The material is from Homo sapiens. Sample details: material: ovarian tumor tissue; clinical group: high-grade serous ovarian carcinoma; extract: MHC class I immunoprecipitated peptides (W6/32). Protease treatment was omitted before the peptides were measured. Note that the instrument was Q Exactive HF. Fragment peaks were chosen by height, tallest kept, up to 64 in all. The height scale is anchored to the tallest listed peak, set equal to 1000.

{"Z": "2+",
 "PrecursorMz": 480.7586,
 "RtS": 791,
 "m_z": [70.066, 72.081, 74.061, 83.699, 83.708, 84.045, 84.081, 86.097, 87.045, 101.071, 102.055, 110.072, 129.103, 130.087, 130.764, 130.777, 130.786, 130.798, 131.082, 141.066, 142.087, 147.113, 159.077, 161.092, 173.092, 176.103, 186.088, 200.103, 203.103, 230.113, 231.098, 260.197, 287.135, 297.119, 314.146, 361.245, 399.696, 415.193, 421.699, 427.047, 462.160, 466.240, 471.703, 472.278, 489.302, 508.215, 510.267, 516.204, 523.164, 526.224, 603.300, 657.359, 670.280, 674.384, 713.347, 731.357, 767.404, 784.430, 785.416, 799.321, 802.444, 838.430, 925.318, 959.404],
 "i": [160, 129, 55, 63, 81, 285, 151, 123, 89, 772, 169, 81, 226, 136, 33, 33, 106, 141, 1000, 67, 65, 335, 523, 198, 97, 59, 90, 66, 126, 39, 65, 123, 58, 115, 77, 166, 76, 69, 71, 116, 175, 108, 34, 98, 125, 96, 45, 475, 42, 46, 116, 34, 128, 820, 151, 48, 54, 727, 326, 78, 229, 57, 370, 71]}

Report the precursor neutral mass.
Evaluating 2 × (m/z − 1.00728) gives 959.503 Da.

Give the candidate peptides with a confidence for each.
SAQGQQTLK (0.99)

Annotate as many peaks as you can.
mz,ion
147.11,y1 +K
260.20,y2 +L
361.25,y3 +T
489.30,y4 +Q
674.38,y6 +GQ
802.44,y7 +Q
159.08,b2 +SA
287.14,b3 +Q
129.10,y1-H2O
130.09,y1-NH3
472.28,y4-NH3
657.36,y6-NH3
784.43,y7-H2O
785.42,y7-NH3
141.07,b2-H2O
131.08,a2
186.09,int QG
200.10,int AQ
230.11,int QT
314.15,int QGQ
415.19,int GQQT
74.06,imm T
84.05,imm Q-NH3
84.08,imm K-NH3
86.10,imm L/I
101.07,imm Q

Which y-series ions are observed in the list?
y1, y2, y3, y4, y6 and y7.

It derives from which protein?
YEATS domain-containing protein 2 (YEATS2, Q9ULM3), residues 892 to 900.

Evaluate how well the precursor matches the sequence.
The calculated m/z equals 480.7591; accordingly, the error equals -1.0 ppm.